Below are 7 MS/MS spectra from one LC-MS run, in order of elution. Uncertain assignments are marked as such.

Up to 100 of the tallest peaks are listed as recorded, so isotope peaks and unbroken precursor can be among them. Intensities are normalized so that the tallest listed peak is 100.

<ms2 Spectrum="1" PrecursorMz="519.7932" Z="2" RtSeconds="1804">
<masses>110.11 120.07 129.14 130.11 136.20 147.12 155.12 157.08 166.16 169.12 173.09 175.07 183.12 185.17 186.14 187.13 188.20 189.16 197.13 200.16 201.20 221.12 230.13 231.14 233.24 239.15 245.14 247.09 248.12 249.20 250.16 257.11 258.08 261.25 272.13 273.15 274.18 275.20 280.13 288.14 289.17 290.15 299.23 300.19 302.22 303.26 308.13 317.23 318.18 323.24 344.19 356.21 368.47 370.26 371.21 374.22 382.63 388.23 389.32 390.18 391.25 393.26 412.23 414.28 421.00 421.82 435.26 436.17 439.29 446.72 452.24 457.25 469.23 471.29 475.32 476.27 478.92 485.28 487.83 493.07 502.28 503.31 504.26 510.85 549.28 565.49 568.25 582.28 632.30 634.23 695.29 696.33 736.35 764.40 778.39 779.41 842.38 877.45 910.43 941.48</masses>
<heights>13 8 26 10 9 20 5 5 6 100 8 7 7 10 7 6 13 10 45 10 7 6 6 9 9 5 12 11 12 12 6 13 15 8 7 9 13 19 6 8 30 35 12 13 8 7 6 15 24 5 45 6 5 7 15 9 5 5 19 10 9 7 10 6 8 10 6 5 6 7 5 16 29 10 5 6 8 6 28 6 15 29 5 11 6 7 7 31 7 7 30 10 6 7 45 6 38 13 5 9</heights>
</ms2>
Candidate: PVM(+15.99)IIGHQK
Estimated confidence: 99%
Molecular formula: C46H79N13O12S
Calculated monoisotopic mass: 1037.5692 Da
Mass error: +2.6 ppm
Intensity explained: 39%
Peak annotations:
mz,ion
147.12,y(1)+
275.20,y(2)+
412.23,y(3)+
469.23,y(4)+
582.28,y(5)+
695.29,y(6)+
842.38,y(7)+
421.82,y(7)++
941.48,y(8)+
471.29,y(8)++
197.13,b(2)+
344.19,b(3)+
457.25,b(4)+
764.40,b(7)+
129.14,y(1)-H2O+
257.11,y(2)-H2O+
452.24,y(4)-NH3+
439.29,b(4)-H2O+
169.12,a(2)+
510.85,precursor-H2O++
110.11,imm(H)
696.33,y(6)+ iso1

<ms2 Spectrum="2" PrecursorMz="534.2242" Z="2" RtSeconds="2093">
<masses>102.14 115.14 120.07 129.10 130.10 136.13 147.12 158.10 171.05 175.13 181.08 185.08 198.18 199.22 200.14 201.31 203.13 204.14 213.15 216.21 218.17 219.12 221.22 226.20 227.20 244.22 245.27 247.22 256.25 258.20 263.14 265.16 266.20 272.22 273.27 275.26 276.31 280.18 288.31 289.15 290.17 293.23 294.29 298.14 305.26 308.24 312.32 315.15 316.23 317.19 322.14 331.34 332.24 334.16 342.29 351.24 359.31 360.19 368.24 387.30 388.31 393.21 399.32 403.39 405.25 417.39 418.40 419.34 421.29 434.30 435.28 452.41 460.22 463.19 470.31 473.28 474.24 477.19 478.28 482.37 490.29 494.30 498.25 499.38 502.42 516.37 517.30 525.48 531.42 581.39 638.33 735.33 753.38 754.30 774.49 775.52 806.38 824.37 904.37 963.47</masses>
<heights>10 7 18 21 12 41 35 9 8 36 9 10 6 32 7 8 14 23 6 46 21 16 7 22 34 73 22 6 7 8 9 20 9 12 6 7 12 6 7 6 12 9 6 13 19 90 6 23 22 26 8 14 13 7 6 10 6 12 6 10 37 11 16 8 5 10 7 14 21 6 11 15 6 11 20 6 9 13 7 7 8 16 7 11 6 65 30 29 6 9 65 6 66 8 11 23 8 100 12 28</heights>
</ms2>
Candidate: NEADGSW(+31.99)TR
Estimated confidence: 85%
Molecular formula: C42H62N14O19
Calculated monoisotopic mass: 1066.4316 Da
Mass error: +2.1 ppm
Intensity explained: 32%
Source protein: Putative major capsid protein (SPN3US_0075, G5DEG8)
Organism: Salmonella phage
Peak annotations:
mz,ion
175.13,y(1)+
276.31,y(2)+
494.30,y(3)+
581.39,y(4)+
638.33,y(5)+
753.38,y(6)+
824.37,y(7)+
244.22,b(2)+
315.15,b(3)+
158.10,y(1)-NH3+
258.20,y(2)-H2O+
735.33,y(6)-H2O+
806.38,y(7)-H2O+
226.20,b(2)-H2O+
298.14,b(3)-NH3+
216.21,a(2)+
477.19,y(3)-NH3+ or y(8)++
525.48,precursor-H2O++
754.30,y(6)+ iso1

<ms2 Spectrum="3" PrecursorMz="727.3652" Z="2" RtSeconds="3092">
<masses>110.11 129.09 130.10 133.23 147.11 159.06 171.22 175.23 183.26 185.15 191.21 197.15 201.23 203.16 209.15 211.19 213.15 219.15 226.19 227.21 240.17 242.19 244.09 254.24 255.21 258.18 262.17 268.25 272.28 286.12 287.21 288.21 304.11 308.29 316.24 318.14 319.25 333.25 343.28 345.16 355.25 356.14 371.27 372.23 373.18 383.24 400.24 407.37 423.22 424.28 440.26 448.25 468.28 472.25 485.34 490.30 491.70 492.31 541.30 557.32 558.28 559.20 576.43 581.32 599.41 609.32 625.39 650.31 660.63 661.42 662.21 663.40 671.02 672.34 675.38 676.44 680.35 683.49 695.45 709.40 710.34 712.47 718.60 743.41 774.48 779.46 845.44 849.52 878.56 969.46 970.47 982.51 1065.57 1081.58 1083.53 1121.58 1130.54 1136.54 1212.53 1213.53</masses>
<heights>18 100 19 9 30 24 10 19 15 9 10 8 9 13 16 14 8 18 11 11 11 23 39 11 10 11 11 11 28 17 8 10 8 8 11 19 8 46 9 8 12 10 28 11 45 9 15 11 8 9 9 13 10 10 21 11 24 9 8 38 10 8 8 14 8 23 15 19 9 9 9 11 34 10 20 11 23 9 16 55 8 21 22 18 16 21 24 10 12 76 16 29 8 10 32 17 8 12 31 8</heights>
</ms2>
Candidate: DQEVHAVVQDWK
Estimated confidence: 90%
Molecular formula: C64H96N18O21
Calculated monoisotopic mass: 1452.6997 Da
Mass error: +11.1 ppm
Intensity explained: 37%
Peak annotations:
mz,ion
147.11,y(1)+
333.25,y(2)+
448.25,y(3)+
576.43,y(4)+
675.38,y(5)+
774.48,y(6)+
845.44,y(7)+
423.22,y(7)++
982.51,y(8)+
1081.58,y(9)+
541.30,y(9)++
244.09,b(2)+
373.18,b(3)+
472.25,b(4)+
609.32,b(5)+
680.35,b(6)+
779.46,b(7)+
878.56,b(8)+
1121.58,b(10)+
129.09,y(1)-H2O+
316.24,y(2)-NH3+
226.19,b(2)-H2O+
355.25,b(3)-H2O+
345.16,a(3)+
581.32,a(5)+
718.60,precursor-H2O++
110.11,imm(H)
159.06,imm(W)
676.44,y(5)+ iso1

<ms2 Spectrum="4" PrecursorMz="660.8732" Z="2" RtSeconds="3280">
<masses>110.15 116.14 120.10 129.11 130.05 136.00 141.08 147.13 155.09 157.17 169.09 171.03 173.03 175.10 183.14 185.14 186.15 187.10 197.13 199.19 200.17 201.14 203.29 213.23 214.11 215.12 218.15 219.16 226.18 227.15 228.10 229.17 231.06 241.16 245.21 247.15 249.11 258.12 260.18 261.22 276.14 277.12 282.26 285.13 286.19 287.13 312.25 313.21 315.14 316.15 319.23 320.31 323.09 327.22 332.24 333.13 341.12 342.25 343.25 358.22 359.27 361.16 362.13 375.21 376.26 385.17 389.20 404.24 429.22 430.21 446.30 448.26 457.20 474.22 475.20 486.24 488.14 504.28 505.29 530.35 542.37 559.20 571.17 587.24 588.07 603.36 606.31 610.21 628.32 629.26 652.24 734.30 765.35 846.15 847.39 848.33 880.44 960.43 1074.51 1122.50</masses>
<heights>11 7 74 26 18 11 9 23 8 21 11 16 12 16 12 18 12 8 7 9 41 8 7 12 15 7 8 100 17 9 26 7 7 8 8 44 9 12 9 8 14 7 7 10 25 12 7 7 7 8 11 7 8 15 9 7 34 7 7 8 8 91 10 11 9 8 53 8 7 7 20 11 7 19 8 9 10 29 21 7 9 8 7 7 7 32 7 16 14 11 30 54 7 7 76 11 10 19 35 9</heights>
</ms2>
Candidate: FVNILMVDGK(+57.02)K
Estimated confidence: 75%
Peak annotations:
mz,ion
147.13,y(1)+
332.24,y(2)+
389.20,y(3)+
504.28,y(4)+
603.36,y(5)+
734.30,y(6)+
847.39,y(7)+
960.43,y(8)+
1074.51,y(9)+
247.15,b(2)+
361.16,b(3)+
474.22,b(4)+
129.11,y(1)-H2O+
315.14,y(2)-NH3+
486.24,y(4)-H2O+
457.20,b(4)-NH3+
219.16,a(2)+
446.30,a(4)+
362.13,b(3)+ iso1
475.20,b(4)+ iso1
848.33,y(7)+ iso1

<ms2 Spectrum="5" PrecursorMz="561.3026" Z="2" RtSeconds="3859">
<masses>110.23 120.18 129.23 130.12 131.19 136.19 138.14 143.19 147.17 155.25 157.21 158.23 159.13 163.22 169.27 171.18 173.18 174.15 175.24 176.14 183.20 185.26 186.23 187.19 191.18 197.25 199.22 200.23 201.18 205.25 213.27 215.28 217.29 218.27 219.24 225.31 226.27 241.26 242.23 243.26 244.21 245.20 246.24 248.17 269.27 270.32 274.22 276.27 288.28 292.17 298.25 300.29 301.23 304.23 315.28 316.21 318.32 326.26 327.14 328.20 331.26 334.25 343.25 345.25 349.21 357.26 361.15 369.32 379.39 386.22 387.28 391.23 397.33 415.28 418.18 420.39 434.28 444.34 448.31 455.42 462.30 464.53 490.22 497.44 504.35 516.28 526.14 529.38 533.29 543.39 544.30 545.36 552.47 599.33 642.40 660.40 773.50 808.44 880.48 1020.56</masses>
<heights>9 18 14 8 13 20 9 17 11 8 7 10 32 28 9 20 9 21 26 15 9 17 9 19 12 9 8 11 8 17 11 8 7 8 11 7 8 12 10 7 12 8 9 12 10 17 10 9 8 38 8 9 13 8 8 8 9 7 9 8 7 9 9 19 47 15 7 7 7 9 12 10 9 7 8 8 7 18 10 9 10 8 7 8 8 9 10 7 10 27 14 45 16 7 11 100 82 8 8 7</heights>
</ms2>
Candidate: TGW(+3.99)LDTVAVR
Estimated confidence: 90%
Molecular formula: C49H80N14O16
Calculated monoisotopic mass: 1120.5877 Da
Mass error: +2.6 ppm
Intensity explained: 34%
Peak annotations:
mz,ion
175.24,y(1)+
274.22,y(2)+
345.25,y(3)+
444.34,y(4)+
545.36,y(5)+
660.40,y(6)+
773.50,y(7)+
387.28,y(7)++
1020.56,y(9)+
159.13,b(2)+
349.21,b(3)+
462.30,b(4)+
157.21,y(1)-H2O+
642.40,y(6)-H2O+
331.26,b(3)-H2O+
131.19,a(2)+
434.28,a(4)+
552.47,precursor-H2O++

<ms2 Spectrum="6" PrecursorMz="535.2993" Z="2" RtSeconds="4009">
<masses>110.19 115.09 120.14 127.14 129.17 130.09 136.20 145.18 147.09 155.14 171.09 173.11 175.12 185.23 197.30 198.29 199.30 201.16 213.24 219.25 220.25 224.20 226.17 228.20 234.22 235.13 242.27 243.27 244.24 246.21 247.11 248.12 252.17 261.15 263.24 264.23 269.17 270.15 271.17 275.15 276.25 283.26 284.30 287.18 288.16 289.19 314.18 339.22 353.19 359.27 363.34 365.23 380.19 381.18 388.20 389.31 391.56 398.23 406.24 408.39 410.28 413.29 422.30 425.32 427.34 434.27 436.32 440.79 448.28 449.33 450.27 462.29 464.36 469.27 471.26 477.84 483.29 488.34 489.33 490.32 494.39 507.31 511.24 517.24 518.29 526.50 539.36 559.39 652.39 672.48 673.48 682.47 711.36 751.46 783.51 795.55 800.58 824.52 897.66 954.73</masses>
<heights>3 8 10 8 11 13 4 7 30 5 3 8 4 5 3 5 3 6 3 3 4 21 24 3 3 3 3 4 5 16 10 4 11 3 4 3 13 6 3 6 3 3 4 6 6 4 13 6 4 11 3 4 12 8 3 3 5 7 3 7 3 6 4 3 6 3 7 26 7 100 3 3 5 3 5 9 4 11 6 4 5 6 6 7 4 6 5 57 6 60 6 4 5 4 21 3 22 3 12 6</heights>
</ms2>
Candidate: N(+0.98)GPQLAELVK
Estimated confidence: 98%
Molecular formula: C47H80N12O16
Calculated monoisotopic mass: 1068.5815 Da
Mass error: +2.4 ppm
Intensity explained: 51%
Peak annotations:
mz,ion
147.09,y(1)+
246.21,y(2)+
359.27,y(3)+
488.34,y(4)+
559.39,y(5)+
672.48,y(6)+
800.58,y(7)+
897.66,y(8)+
449.33,y(8)++
477.84,y(9)++
173.11,b(2)+
398.23,b(4)+
511.24,b(5)+
711.36,b(7)+
824.52,b(8)+
129.17,y(1)-H2O+
130.09,y(1)-NH3+
228.20,y(2)-H2O+
783.51,y(7)-NH3+
155.14,b(2)-H2O+
252.17,b(3)-H2O+
380.19,b(4)-H2O+
145.18,a(2)+
673.48,y(6)+ iso1

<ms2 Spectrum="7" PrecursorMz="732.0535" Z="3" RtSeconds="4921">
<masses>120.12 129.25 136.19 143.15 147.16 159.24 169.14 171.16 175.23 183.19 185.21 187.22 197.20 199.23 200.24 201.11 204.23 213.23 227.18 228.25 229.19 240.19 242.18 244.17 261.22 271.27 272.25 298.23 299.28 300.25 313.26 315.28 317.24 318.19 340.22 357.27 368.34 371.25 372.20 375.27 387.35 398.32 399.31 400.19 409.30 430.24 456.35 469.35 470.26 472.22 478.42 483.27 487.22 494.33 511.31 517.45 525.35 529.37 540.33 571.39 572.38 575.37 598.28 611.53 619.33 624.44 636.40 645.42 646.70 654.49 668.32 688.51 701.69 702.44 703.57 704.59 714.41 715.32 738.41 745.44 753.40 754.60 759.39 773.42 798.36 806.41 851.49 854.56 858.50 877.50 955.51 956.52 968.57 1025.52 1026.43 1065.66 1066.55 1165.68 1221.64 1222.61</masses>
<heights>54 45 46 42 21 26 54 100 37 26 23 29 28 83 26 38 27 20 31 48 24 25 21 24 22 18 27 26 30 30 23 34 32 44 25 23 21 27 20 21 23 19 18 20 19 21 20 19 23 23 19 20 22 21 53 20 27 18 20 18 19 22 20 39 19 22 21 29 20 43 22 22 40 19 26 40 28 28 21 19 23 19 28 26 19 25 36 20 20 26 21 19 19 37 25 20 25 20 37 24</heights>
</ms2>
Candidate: VVVTGLGM(+15.99)LSPVGNTVESTW(+3.99)K
Estimated confidence: 85%
Molecular formula: C96H160N24O32S
Calculated monoisotopic mass: 2193.1351 Da
Mass error: +1.6 ppm
Intensity explained: 25%
Peak annotations:
mz,ion
147.16,y(1)+
169.14,y(2)++
525.35,y(4)+
654.49,y(5)+
753.40,y(6)+
854.56,y(7)+
968.57,y(8)+
1025.52,y(9)+
1221.64,y(11)+
611.53,y(11)++
199.23,b(2)+
298.23,b(3)+
456.35,b(5)+
773.42,b(8)+
487.22,b(10)++
129.25,y(1)-H2O+
171.16,a(2)+
1026.43,y(9)+ iso1
1222.61,y(11)+ iso1

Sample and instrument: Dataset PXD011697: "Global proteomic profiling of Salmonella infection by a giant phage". The sample material stems from Salmonella phage SPN3US. Sample details: material: cells; medium: M9CA medium with glucose. For digestion, trypsin was used. The measurements were made on Orbitrap Fusion Lumos. Fragments were measured at unit resolution, so match them within 0.5 m/z.